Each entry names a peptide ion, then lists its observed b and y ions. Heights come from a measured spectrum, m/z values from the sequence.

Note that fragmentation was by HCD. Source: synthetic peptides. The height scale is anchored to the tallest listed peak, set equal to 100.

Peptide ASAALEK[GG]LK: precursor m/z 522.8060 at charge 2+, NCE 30
744.461   100 = y5
631.377   94 = y4
815.499   82 = y6
886.536   50 = y7
159.076   40 = b2
502.335   37 = y3
301.151   35 = b4
230.114   34 = b3
443.771   19 = y7^2+
372.734   18 = y5^2+
147.113   17 = y1
260.197   14 = y2
487.287   12 = y8^2+
408.253   10 = y6^2+
414.235   7 = b5
973.568   7 = y8
785.415   3 = b7
898.499   3 = b8
543.277   2 = b6

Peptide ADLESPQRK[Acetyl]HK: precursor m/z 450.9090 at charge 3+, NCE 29
582.828   100 = y9^2+
461.764   72 = y7^2+
526.286   68 = y8^2+
640.341   62 = y10^2+
187.071   27 = b2
418.248   26 = y6^2+
147.113   14 = y1
835.490   10 = y6
922.522   7 = y7
284.172   4 = y2
300.155   4 = b3
610.378   2 = y4
1051.564   2 = y8

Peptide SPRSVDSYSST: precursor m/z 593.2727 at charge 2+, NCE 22
979.448   100 = b9
892.416   97 = b8
207.098   62 = y2
533.744   43 = b10^2+
490.228   35 = b9^2+
120.066   27 = y1
294.130   27 = y3
1066.480   27 = b10
729.353   24 = b7
446.712   16 = b8^2+
642.321   16 = b6
527.294   11 = b5
457.193   5 = y4
544.225   5 = y5
341.193   3 = b3

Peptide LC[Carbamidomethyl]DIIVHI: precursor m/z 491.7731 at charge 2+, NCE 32
269.161   100 = y2
869.455   50 = y7
709.424   42 = y6
368.229   39 = y3
389.149   37 = b3
274.122   24 = b2
502.233   21 = b4
481.313   17 = y4
594.397   16 = y5
132.102   12 = y1
435.231   9 = y7^2+
851.444   9 = b7

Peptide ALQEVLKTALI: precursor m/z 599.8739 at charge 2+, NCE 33
132.102   100 = y1
658.450   78 = y6
185.128   73 = b2
545.366   60 = y5
245.186   52 = y2
313.187   48 = b3
883.525   48 = b8
886.561   48 = y8
954.562   45 = b9
541.298   41 = b5
757.518   34 = y7
442.230   32 = b4
654.382   28 = b6
1014.619   22 = y9
1067.646   13 = b10

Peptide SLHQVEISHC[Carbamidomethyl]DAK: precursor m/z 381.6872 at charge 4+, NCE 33
218.150   100 = y2
493.208   53 = y4
717.298   50 = y6
338.182   42 = b3
147.113   39 = y1
466.241   33 = b4
359.153   29 = y6^2+
630.266   25 = y5
315.637   18 = y5^2+
201.123   17 = b2
565.309   10 = b5
333.177   9 = y3
415.695   8 = y7^2+
694.352   8 = b6
830.383   6 = y7
959.425   5 = y8
441.875   4 = y11^3+
167.092   3 = y3^2+

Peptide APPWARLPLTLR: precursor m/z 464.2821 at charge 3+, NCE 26
611.875   100 = y10^2+
169.097   7 = b2
563.348   6 = y9^2+
660.401   4 = y11^2+
470.309   2 = y8^2+

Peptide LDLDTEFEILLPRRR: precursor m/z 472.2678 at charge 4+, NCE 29
600.372   100 = y9^2+
526.838   91 = y8^2+
462.317   77 = y7^2+
772.931   60 = y12^2+
405.775   48 = y6^2+
229.118   47 = b2
715.417   45 = y11^2+
664.893   30 = y10^2+
175.119   13 = y1
349.233   13 = y5^2+
400.584   9 = y9^3+
457.229   8 = b4
687.320   8 = b6
558.277   7 = b5
292.691   5 = y4^2+
342.202   4 = b3
308.547   3 = y7^3+
477.281   3 = y11^3+
515.623   2 = y12^3+
553.318   2 = y13^3+
591.660   1 = y14^3+
963.431   1 = b8

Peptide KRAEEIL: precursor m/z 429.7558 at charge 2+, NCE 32
614.326   100 = b5
132.102   26 = y1
727.410   26 = b6
307.666   13 = b5^2+
364.208   11 = b6^2+
485.283   11 = b4
245.186   4 = y2
285.203   2 = b2
730.409   1 = y6

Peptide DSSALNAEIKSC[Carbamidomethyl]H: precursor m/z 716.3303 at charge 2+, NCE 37
156.077   100 = y1
531.234   40 = y4
403.139   38 = y3
844.398   24 = y7
644.318   23 = y5
958.441   22 = y8
316.107   19 = y2
361.135   18 = b4
203.066   17 = b2
773.361   17 = y6
290.098   13 = b3
1071.525   7 = y9
659.299   6 = b7
536.266   5 = y9^2+
474.219   4 = b5
387.184   3 = y6^2+
422.703   3 = y7^2+
479.724   3 = y8^2+

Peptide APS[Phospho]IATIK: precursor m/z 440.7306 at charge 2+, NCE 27
405.212   100 = y7^2+
147.113   18 = y1
260.197   10 = y2
169.097   9 = b2
545.366   6 = y5
361.245   4 = y3
336.096   2 = b3
449.180   2 = b4
734.348   2 = b7
809.417   2 = y7
621.264   1 = b6

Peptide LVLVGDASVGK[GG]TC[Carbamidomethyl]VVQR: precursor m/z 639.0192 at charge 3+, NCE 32
1061.552   100 = y8
213.160   77 = b2
762.393   54 = y6
745.873   24 = y13^2+
661.345   22 = y5
326.244   21 = b3
1160.620   21 = y9
1247.652   21 = y10
402.246   18 = y3
1004.531   18 = y7
795.407   15 = y14^2+
851.949   15 = y15^2+
303.178   13 = y2
175.119   12 = y1
1490.738   11 = y13
531.280   10 = y8^2+
580.814   9 = y9^2+
624.330   9 = y10^2+
501.314   8 = y4
1318.690   8 = y11
659.848   7 = y11^2+
717.362   5 = y12^2+
502.769   4 = y7^2+
1433.717   2 = y12
425.312   1 = b4

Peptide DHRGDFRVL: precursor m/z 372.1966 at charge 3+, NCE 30
431.748   100 = y7^2+
534.340   76 = y4
500.278   50 = y8^2+
291.125   39 = b5^2+
233.611   29 = b4^2+
253.093   26 = b2
132.102   23 = y1
205.101   23 = b3^2+
442.710   21 = b7^2+
387.271   18 = y3
466.216   16 = b4
706.388   15 = y6
581.243   8 = b5
649.367   6 = y5
231.170   5 = y2

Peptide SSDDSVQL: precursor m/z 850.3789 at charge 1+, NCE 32
405.125   100 = b4
492.157   73 = b5
260.160   68 = y2
591.226   39 = b6
290.098   35 = b3
175.071   32 = b2